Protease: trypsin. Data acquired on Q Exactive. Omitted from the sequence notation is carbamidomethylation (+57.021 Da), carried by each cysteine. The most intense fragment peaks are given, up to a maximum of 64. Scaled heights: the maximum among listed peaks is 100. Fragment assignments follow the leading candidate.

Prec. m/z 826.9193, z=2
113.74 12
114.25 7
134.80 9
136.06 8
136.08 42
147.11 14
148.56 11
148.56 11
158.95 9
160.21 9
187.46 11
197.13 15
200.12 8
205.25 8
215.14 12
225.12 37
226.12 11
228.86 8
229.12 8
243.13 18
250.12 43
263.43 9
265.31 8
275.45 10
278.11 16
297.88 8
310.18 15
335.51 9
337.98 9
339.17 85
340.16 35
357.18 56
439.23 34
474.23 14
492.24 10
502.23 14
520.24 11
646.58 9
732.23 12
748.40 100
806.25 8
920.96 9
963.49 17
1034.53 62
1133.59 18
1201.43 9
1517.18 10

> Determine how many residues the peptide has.
It contains 14 residues.

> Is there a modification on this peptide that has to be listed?
No, nothing to report.

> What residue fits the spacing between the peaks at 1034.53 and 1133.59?
The residue matching the gap of 99.06 is valine (V), residue mass 99.07.

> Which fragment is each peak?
[(136.08, "immonium Y"), (147.11, "y1"), (215.14, "a2"), (225.12, "b2-H2O"), (226.12, "int QP"), (243.13, "b2"), (250.12, "int NY-CO"), (278.11, "int NY"), (310.18, "y2"), (339.17, "b3-H2O"), (340.16, "int PQN"), (357.18, "b3"), (439.23, "int PQNV"), (492.24, "a4"), (502.23, "b4-H2O"), (520.24, "b4"), (748.40, "y6"), (963.49, "y8"), (1034.53, "y9"), (1133.59, "y10")]

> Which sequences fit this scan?
ELNYVASQPQNVYK
Match probability: 0.99

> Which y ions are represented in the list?
y1, y2, y6, y8, y9 and y10.

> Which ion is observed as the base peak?
Assignment for m/z 748.40: y6, i.e. the last 6 residues (PQNVYK), charge 1+.

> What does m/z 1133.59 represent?
It is y10 at m/z 1133.59: the last 10 residues (VASQPQNVYK), charge 1+.